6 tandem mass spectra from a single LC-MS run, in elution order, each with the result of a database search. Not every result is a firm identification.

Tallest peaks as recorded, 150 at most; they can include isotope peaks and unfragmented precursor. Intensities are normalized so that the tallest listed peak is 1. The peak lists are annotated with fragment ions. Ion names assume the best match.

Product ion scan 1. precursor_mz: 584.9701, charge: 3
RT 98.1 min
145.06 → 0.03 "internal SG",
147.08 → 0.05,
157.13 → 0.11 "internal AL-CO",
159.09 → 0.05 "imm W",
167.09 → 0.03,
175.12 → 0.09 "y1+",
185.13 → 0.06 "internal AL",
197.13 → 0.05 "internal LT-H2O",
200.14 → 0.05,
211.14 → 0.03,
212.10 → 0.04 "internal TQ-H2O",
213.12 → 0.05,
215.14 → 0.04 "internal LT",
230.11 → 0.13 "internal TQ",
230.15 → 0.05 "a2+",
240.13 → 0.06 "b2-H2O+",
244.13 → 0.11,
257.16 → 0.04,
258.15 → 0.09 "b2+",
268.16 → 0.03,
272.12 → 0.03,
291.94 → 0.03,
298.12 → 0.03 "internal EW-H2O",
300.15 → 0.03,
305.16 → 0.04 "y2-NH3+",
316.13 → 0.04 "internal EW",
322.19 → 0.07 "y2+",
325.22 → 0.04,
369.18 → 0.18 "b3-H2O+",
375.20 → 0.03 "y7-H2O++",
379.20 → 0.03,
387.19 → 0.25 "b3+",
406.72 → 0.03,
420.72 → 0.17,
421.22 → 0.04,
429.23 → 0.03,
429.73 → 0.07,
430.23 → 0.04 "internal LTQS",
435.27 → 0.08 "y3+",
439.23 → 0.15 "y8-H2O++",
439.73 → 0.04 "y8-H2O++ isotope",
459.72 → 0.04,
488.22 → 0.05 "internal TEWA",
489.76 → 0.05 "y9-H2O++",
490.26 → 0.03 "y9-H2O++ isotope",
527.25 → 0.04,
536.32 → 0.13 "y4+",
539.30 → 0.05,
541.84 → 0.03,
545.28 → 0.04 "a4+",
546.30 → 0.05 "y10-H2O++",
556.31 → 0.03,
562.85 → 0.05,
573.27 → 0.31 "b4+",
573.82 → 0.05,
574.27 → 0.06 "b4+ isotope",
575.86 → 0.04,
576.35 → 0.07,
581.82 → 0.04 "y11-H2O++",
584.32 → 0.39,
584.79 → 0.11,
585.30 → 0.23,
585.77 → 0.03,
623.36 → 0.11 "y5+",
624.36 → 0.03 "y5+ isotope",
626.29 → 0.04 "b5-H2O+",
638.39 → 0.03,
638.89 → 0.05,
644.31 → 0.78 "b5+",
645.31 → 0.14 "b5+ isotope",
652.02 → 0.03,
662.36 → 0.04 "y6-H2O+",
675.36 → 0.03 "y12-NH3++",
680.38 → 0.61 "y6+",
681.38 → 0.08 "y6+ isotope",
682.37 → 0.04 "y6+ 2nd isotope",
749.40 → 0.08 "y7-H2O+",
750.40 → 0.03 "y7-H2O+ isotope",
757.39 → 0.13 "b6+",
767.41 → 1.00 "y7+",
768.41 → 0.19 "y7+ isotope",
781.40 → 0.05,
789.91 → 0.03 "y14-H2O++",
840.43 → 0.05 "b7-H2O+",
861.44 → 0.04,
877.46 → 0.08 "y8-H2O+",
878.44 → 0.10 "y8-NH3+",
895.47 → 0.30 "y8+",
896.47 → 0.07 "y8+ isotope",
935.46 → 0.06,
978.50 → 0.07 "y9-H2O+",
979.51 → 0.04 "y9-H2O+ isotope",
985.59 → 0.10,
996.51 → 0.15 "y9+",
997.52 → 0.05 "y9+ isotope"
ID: (cam)-VTEWALTQSGSTLFR, probability 75%
Precursor neutral mass: 1751.888 Da

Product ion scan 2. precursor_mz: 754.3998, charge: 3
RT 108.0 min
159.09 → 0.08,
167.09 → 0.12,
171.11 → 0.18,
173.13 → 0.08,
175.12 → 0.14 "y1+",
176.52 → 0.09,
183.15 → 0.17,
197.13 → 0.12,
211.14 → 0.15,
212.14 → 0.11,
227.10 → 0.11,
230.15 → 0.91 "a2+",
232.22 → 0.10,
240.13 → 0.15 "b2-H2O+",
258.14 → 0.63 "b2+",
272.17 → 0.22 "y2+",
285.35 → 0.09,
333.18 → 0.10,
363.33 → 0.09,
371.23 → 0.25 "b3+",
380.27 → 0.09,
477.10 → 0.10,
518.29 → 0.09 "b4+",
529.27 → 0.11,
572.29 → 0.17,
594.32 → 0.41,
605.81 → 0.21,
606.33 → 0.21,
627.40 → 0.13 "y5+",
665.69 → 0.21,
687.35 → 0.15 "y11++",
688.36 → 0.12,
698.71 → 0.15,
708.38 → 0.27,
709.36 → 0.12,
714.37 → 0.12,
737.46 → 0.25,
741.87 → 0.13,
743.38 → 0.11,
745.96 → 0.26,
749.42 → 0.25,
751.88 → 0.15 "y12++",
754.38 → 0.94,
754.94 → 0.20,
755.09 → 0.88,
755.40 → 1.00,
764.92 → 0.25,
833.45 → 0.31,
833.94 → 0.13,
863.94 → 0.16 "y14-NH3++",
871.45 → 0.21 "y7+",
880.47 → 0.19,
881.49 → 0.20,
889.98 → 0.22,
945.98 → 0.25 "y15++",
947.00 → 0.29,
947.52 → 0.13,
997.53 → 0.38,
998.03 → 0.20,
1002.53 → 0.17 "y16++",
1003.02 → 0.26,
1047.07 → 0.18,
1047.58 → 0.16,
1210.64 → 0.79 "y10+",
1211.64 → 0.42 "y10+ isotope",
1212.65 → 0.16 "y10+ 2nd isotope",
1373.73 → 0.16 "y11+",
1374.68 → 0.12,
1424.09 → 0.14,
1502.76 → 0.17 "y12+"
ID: (cam)-SLLFQIEYPEIEDNIKPR, probability 70%
Precursor neutral mass: 2260.178 Da

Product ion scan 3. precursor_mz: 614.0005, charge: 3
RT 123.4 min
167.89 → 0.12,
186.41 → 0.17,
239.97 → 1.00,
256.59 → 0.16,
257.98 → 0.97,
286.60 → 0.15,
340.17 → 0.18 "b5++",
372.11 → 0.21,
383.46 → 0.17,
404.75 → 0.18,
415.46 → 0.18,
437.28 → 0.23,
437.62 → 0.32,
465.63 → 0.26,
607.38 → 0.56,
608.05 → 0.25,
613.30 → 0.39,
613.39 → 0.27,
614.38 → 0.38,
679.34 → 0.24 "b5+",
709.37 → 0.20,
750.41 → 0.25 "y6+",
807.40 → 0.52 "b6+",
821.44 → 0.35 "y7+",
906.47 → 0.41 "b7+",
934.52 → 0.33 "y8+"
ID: (cam)-HEIIEQVLAIEDVFK, probability 20%; alternatively H(cam)EIIEQVLAIEDVFK, probability 10%
Precursor neutral mass: 1838.980 Da

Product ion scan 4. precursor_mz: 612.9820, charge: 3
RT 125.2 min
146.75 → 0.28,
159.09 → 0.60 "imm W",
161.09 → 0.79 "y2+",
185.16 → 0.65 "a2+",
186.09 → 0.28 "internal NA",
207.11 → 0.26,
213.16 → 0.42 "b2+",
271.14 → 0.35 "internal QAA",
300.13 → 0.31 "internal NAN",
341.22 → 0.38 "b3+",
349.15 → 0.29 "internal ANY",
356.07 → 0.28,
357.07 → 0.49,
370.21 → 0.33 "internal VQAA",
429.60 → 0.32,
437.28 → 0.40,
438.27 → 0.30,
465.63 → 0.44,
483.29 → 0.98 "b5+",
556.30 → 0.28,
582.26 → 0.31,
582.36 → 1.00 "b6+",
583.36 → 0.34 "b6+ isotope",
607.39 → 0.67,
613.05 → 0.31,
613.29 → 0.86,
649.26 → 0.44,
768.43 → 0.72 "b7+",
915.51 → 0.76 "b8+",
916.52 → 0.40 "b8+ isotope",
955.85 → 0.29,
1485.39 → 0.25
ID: LVQAAVWFLGENANYAA, probability 90%
Precursor neutral mass: 1835.924 Da
Termini: one end was not made by the enzyme

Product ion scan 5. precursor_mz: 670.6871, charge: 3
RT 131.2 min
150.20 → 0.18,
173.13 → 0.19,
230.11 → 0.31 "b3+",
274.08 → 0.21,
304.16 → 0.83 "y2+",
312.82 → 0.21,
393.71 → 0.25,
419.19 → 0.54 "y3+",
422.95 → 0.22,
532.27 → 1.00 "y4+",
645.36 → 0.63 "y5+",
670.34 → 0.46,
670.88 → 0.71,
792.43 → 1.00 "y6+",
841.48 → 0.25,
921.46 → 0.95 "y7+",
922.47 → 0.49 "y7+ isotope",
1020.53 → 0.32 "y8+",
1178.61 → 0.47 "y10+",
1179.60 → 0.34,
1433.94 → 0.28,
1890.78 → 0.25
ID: AASIGYIGVGTVEFLLDER, probability 99%
Precursor neutral mass: 2009.039 Da
Termini: one end was not made by the enzyme

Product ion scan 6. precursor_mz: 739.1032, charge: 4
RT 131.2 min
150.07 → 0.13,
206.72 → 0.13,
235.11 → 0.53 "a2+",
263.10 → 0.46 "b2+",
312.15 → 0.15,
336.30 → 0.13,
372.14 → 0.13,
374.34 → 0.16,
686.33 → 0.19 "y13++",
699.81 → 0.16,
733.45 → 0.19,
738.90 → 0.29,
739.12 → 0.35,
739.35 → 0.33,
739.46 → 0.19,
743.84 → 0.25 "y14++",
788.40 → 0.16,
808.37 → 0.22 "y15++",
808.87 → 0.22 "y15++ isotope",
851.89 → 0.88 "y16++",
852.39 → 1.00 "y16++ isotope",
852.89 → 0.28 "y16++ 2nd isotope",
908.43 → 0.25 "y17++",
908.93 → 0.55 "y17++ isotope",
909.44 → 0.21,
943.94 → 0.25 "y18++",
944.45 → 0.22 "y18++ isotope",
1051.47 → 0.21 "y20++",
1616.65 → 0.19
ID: DFLSEIFSQAISEDTSTVRPYPHDGAA, probability 90%
Precursor neutral mass: 2952.384 Da
Termini: one end was not made by the enzyme

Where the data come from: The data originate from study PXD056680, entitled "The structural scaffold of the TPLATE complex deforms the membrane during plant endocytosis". This one is from Arabidopsis thaliana. The study determines the structure and flexibility of the plant TPLATE endocytic complex by integrative structural approaches including crosslinking mass spectrometry. Enzymatic digestion was performed using trypsin.